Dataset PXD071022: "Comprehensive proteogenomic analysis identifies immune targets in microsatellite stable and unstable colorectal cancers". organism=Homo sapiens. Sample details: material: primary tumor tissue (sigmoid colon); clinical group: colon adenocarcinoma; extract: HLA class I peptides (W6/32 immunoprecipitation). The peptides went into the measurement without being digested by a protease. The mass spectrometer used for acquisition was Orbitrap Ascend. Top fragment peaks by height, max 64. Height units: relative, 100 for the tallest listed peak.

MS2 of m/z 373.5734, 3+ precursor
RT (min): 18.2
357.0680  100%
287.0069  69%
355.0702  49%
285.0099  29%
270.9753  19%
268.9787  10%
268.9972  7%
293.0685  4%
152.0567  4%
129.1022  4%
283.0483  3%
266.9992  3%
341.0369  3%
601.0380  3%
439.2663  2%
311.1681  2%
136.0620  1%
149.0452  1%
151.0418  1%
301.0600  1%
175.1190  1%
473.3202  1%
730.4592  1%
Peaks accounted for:
y7^2+	439.27
y1	175.12
y4	473.32
y6	730.46
Candidates:
- KIFEKAVKR (90%)
Modifications: none
Calculated mass: 1117.6972 Da
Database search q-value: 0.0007
Protein: Protein sel-1 homolog 3 (SEL1L3, Q68CR1)
Measured neutral mass: 1117.698 Da